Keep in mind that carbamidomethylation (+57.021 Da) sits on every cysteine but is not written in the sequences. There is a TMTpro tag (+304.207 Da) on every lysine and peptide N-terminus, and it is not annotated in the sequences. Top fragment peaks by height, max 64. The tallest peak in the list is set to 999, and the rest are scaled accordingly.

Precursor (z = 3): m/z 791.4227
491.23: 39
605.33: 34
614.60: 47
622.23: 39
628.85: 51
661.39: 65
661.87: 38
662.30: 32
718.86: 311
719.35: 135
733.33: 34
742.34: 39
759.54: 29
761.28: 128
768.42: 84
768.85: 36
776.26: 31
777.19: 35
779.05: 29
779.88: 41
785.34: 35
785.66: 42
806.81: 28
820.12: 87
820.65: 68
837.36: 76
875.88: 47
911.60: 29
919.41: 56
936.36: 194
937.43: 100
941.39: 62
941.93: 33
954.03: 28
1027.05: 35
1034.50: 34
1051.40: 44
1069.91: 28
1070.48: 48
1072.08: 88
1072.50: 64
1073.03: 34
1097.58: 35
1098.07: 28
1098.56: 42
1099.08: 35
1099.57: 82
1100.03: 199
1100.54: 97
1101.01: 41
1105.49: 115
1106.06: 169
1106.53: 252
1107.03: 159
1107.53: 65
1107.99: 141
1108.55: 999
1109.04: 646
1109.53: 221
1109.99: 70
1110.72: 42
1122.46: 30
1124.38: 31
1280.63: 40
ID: GENGVQKDVSQSSICR
Probability correct: 99%
Mods: only the fixed ones
Chemical formula: C85[13C]14H168N26[15N]4O34S
Monoisotopic mass: 2371.2411 Da
Explained intensity: 22%
Cleavages seen: 9 of 15
From protein: Semenogelin II (A0A5F8AN13)
Position in protein: 415-430
Species: Macaca mulatta
Cleavage: one end was not made by the enzyme
Marked peaks: 718.86 [b_8^2], 1100.03 [b_15^2], 936.36 [y_8], 761.28 [b_5], 937.43 [y_8+i], 768.42 [b_9^2], 837.36 [y_7], 941.39 [y_14^2], 1051.40 [y_9], 491.23 [b_2], 742.34 [y_10^2], 622.23 [y_5], 605.33 [b_3]

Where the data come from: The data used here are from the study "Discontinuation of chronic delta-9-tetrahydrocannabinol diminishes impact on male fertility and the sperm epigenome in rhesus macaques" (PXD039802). The biological material was derived from Macaca mulatta. The sample: run type: fraction series; material: seminal fluid; mixed conditions: pre-THC, moderate THC, heavy THC and post-discontinuation samples plus pooled reference. The proteins were cleaved with trypsin. The spectra were recorded on Orbitrap Fusion. Fragment tolerance: 0.5 m/z.